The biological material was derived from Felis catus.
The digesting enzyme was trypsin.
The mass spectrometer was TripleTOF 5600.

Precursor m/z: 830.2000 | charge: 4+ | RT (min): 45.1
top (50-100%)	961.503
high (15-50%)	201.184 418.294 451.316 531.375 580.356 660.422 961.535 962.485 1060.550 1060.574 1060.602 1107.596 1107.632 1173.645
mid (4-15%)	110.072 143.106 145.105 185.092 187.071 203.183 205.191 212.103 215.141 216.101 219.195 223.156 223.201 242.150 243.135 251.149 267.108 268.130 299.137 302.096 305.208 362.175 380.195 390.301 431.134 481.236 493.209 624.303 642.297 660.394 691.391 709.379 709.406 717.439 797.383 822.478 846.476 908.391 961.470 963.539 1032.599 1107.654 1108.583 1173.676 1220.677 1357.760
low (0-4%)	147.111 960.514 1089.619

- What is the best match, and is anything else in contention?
  [iTRAQ8plex]-LLEGEDVIQTNTTIEHLPSTLEEK[iTRAQ8plex]
Reliability: 99%
Next best: none close

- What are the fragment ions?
  110.072: H immonium, 185.092: internal-PS, 187.071: internal-EG, 223.156: internal-HL-CO, 242.150: internal-IQ, 251.149: internal-HL, 267.108: internal-EH, 302.096: internal-GED, 305.208: whole tag, 390.301: a1, 418.294: b1, 451.316: y1, 481.236: internal-TIEH, 531.375: b2, 580.356: y2, 660.422: b3, 691.391: y3-H2O, 709.406: y3, 717.439: b4, 822.478: y4, 846.476: b5, 961.503: b6, 1060.574: b7, 1089.619: y7-H2O, 1107.632: y7, 1173.676: b8, 1220.677: y8, 1357.760: y9

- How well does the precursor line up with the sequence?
  The calculated m/z comes out at 830.2039, for an error of -4.7 ppm.

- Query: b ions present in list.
  b1, b2, b3, b4, b5, b6, b7 and b8.

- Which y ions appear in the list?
  y1, y2, y3, y4, y7, y8 and y9.

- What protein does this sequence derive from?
  Keratin, type I cytoskeletal 20 (KRT20, A0ABI8A8U2), residues 378 to 401.